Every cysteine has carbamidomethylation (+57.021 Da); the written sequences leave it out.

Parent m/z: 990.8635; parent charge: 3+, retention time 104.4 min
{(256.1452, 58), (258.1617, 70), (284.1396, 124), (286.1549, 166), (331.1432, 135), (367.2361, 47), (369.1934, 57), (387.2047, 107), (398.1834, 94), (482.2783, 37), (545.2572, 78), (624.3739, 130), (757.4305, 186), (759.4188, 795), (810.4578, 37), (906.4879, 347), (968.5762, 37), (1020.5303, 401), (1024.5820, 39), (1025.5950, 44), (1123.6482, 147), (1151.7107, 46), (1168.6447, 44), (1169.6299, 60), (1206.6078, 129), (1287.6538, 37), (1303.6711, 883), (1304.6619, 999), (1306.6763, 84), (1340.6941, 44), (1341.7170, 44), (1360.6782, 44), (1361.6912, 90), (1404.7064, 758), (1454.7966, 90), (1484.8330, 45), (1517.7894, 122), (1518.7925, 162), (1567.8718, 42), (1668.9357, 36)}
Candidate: VWTIKEPIGVCGLITPWNFPAAMITR
Conf.: 99%
Calculated mass: 2969.5660 Da
Explained intensity: 71%
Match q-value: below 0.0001
Stretches of unproven order: V1-W2, I4-E6, P7-G9, C11-G12, P20-R26
Ions assigned: 759.4188 [y7] | 906.4879 [y8] | 1020.5303 [y9] | 1206.6078 [y10] | 1303.6711 [y11] | 1404.7064 [y12] | 1517.7894 [y13] | 286.1549 [b2] | 387.2047 [b3] | 757.4305 [b6] | 1024.5820 [b9] | 1123.6482 [b10] | 1340.6941 [b12] | 369.1934 [b3-H2O] | 482.2783 [b4-H2O] | 258.1617 [a2] | 256.1452 [int. PW-CO] | 284.1396 [int. PW] | 331.1432 [int. CGL] | 367.2361 [int. PIGV] | 398.1834 [int. PWN] | 1518.7925 [y13 isotope]

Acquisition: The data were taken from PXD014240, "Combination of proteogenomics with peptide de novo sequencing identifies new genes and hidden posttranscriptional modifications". The sample was obtained from Sordaria macrospora. Sample conditions: strain: R19027 (wild type); genotype: wild type; genome: PRJNA391581; material: mycelium; time: 7 days; medium: BMM liquid medium; method: trypsin digestion, pH 8. Proteins were proteolysed with trypsin.